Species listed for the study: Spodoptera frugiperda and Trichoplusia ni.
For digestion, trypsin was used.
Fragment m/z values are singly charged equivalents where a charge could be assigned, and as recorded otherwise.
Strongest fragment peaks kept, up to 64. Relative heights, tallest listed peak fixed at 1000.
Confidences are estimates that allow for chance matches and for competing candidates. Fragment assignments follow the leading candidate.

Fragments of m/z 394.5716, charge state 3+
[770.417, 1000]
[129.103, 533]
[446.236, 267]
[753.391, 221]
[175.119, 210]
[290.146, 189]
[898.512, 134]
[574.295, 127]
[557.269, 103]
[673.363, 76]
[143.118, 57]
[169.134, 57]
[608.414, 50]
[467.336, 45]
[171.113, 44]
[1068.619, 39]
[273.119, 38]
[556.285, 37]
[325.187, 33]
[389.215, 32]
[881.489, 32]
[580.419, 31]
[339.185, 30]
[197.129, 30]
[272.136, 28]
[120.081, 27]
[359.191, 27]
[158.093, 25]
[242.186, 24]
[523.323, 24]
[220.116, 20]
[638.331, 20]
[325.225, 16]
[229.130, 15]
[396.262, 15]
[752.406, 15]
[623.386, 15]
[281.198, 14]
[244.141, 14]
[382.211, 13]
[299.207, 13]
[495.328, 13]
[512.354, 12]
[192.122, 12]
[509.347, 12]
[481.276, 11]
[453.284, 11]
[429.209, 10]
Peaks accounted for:
143.118  a2
158.093  y1-17
169.134  int. PV-28
171.113  b2
175.119  y1
197.129  int. PV
242.186  int. LK
272.136  y2-18
273.119  y2-17
290.146  y2
299.207  int. GLK
325.187  int. PVQ
325.225  int. KPV
382.211  int. PVQG
389.215  y3
396.262  int. GLKP
429.209  y4-17
446.236  y4
453.284  int. KPVQ
481.276  int. PVQGV
509.347  b5
557.269  y5-17
574.295  y5
580.419  a6
608.414  b6
673.363  y6
753.391  y7-17
770.417  y7
881.489  y8-17
898.512  y8
1068.619  y10
First choice: LGLKPVQGVN[Deamidated]R (confident, 99%)
Precursor error: +0.1 ppm
Backbone bonds with an ion: 10 of 10
Order not fixed by the main ion series: none